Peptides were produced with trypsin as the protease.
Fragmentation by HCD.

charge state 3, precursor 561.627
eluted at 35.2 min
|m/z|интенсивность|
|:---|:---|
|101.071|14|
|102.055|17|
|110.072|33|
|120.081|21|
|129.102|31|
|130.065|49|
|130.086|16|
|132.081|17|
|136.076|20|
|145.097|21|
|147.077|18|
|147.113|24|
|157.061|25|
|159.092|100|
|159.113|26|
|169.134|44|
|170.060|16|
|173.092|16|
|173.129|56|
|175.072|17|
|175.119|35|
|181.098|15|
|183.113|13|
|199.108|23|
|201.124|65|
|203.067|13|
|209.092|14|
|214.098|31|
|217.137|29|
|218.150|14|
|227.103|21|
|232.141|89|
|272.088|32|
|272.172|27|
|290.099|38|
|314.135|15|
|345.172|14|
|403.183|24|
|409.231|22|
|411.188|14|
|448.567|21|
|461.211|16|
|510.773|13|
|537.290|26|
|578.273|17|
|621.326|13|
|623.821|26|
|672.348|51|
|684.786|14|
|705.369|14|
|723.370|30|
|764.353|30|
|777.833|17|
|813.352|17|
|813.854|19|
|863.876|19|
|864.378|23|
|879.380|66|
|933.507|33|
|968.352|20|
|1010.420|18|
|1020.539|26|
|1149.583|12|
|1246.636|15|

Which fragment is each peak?
175.119 [y(1)], 272.172 [y(2)], 409.231 [y(3)], 537.290 [y(4)], 723.370 [y(5)], 933.507 [y(7)], 1020.539 [y(8)], 510.773 [y(8)²⁺], 1149.583 [y(9)], 1246.636 [y(10)], 623.821 [y(10)²⁺], 672.348 [y(11)²⁺], 448.567 [y(11)³⁺], 227.103 [b(2)], 209.092 [b(2)-H2O], 102.055 [a(1)], 199.108 [a(2)], 314.135 [int. PES], 411.188 [int. PPES], 621.326 [int. PLPPES], 101.071 [imm. Q], 110.072 [imm. H], 159.092 [imm. W]

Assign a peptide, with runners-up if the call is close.
EPLPPESPLWQHPR [99%]
Likely also present: LMDWNMSAR, charge 2, m/z 562.26; its peaks: 578.273 [y(5)], 764.353 [y(6)], 879.380 [y(7)], 1010.420 [y(8)]